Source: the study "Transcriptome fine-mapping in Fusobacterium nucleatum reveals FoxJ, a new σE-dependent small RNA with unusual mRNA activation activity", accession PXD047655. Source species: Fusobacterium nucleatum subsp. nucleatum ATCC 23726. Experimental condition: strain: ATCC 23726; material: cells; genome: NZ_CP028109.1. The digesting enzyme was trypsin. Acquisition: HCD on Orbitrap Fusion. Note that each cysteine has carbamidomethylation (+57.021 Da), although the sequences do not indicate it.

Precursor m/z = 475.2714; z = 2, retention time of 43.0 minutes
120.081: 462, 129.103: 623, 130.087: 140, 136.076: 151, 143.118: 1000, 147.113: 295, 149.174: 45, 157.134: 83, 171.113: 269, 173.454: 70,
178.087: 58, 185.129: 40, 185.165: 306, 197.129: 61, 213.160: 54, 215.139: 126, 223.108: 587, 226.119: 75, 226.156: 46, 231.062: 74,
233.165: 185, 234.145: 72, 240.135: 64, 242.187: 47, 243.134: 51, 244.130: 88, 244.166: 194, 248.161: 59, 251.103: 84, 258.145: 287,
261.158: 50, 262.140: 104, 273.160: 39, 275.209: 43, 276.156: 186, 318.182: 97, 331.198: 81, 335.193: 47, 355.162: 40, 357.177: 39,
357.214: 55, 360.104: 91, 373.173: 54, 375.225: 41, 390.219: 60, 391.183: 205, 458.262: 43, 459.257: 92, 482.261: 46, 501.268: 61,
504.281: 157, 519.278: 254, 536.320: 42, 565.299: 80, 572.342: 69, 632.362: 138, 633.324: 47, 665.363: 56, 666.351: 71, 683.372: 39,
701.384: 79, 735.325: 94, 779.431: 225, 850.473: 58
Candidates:
* GIFIKDEK [confident, 99%]
Elemental formula: C44H72N10O13
Backbone bonds with an ion: 6 of 7
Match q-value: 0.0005
Protein: Outer membrane autotransporter barrel domain protein (HMPREF0397_0489, D5RBA4)
Position in protein: 1458-1465
Taxon: Fusobacterium nucleatum
Observed mass: 948.528 Da
Residues the ladder does not order: G1-I2
What each peak is: 120.081 immonium F | 129.103 y1-H2O | 130.087 y1-NH3 | 143.118 a2 | 147.113 y1 | 171.113 b2 | 233.165 int(IF-CO) | 242.187 int(IK) | 244.130 int(KD) | 258.145 y2-H2O | 261.158 int(IF) | 276.156 y2 | 318.182 b3 | 357.214 int(IKD) | 373.173 y3-H2O | 390.219 y6^2 | 391.183 y3 | 501.268 y4-H2O | 504.281 int(FIKD) | 519.278 y4 | 632.362 y5 | 779.431 y6